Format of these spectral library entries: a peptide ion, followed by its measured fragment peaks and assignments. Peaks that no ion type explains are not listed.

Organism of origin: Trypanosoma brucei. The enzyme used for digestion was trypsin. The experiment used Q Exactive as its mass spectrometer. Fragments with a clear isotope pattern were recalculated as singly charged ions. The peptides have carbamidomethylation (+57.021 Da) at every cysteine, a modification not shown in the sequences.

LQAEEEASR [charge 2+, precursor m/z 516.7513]
101.071 14.2 "imm(Q)", 102.055 8.1 "imm(E)", 112.087 4.9 "imm(R-NH3)", 158.093 17.0 "y1-NH3"
175.119 33.9 "y1", 225.124 7.0 "b2-NH3", 242.150 18.8 "b2", 262.150 19.5 "y2"
333.189 5.7 "y3", 462.229 8.0 "y4", 591.271 5.8 "y5", 720.311 16.7 "y6"
791.350 100.0 "y7", 901.403 24.9 "y8-H2O", 902.378 9.7 "y8-NH3", 919.407 3.7 "y8"
Confidence: confident, 99%

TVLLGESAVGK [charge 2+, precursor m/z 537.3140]
102.055 2.5 "imm(E)", 129.103 12.5 "y1-H2O", 130.087 4.6 "y1-NH3", 147.113 5.9 "y1"
173.129 100.0 "a2", 185.165 4.5 "int VL-CO", 186.124 2.4 "y2-H2O", 199.181 14.6 "int LL-CO"
201.124 62.8 "b2", 204.135 12.0 "y2", 213.160 2.4 "int VL", 217.083 2.6 "int ES"
227.176 4.7 "int LL", 240.135 1.6 "int SAV-H2O", 258.146 2.7 "int SAV", 296.198 1.7 "b3-H2O"
300.156 2.6 "int LGE", 303.203 10.5 "y3", 314.208 20.3 "b3", 345.141 5.1 "int GESA"
374.241 5.0 "y4", 461.273 10.4 "y5", 590.317 4.1 "y6", 647.337 57.4 "y7"
760.422 33.4 "y8", 873.506 45.0 "y9"
Confidence: confident, 99%

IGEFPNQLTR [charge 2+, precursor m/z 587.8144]
101.071 2.6 "imm(Q)", 102.055 6.7 "imm(E)", 120.081 17.0 "imm(F)", 143.118 6.6 "a2"
171.113 21.3 "b2", 175.119 11.1 "y1", 187.072 4.3 "int GE", 197.128 2.4 "int LT-H2O"
212.102 2.2 "int PN", 215.139 3.7 "int LT", 249.124 3.3 "int EF-CO", 272.160 3.9 "a3"
276.168 3.6 "y2", 277.118 4.0 "int EF", 300.156 20.3 "b3", 334.139 6.3 "int GEF"
340.162 2.8 "int PNQ", 389.249 2.2 "y3", 517.312 3.0 "y4", 631.352 7.2 "y5"
711.377 2.9 "y6-NH3", 728.405 100.0 "y6", 875.474 26.4 "y7", 1004.515 5.2 "y8"
1061.536 26.4 "y9"
Confidence: confident, 99%